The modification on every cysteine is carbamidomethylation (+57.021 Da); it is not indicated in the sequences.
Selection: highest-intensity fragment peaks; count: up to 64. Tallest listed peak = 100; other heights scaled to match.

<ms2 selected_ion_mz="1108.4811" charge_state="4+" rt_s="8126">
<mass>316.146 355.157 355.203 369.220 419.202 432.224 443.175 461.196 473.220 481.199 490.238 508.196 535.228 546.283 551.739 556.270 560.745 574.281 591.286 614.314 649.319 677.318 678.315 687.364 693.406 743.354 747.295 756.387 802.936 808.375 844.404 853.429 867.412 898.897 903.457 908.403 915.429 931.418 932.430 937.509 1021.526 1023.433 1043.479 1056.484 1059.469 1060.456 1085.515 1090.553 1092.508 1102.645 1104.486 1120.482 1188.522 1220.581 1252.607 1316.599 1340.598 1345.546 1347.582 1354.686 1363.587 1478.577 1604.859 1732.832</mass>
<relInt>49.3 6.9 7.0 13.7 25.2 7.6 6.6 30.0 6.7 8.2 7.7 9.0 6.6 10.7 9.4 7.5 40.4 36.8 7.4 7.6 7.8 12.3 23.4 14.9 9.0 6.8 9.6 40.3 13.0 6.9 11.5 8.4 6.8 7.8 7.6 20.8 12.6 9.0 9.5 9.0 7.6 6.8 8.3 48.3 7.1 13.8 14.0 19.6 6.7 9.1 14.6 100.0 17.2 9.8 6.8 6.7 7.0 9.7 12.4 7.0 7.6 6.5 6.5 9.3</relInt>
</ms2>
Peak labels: y(3) +PM(+15.99)R at 419.202, y(4) +A at 490.238, y(5) +T at 591.286, y(6) +S at 678.315, y(8) +TE at 908.403, y(9) +D at 1023.433, y(10) +P at 1120.482, y(10)²⁺ at 560.745, y(12) +PV at 1316.599, b(4) at 461.196, b(5) +I at 574.281, b(6) +I at 687.364, y(3)-CH4SO at 355.203, y(6)-CH4SO at 614.314, y(8)-CH4SO at 844.404, y(10)-CH4SO at 1056.484, y(10)-H2O²⁺ at 551.739, y(12)-CH4SO at 1252.607, y(17)-H3PO4²⁺ at 898.897, b(5)-H2O at 556.270, b(7)-H3PO4 at 756.387, b(8)-H3PO4 at 853.429, b(10)-H3PO4 at 1021.526, b(11)-H3PO4 at 1188.522, b(20)-H3PO4²⁺ at 1092.508, a(5) at 546.283, int PDTE at 443.175
Peptide matches:
#1 SPFEIIS(+79.97)PPAS(+79.97)PPEMTGQRVPSAPGQES(+79.97)PVPDTESTAPM(+15.99)R (tentative, 60%)
#2 SPFEIIS(+79.97)PPAS(+79.97)PPEMTGQRVPS(+79.97)APGQESPVPDTESTAPM(+15.99)R (speculative, 5%)
#3 SPFEIIS(+79.97)PPASPPEMTGQRVPS(+79.97)APGQES(+79.97)PVPDTESTAPM(+15.99)R (speculative, 5%)
Precursor neutral mass: 4429.895 Da

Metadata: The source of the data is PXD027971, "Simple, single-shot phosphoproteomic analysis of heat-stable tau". The study's record names Macaca mulatta and Rattus norvegicus. Digestion was done with trypsin. The mass spectrometer was Q Exactive.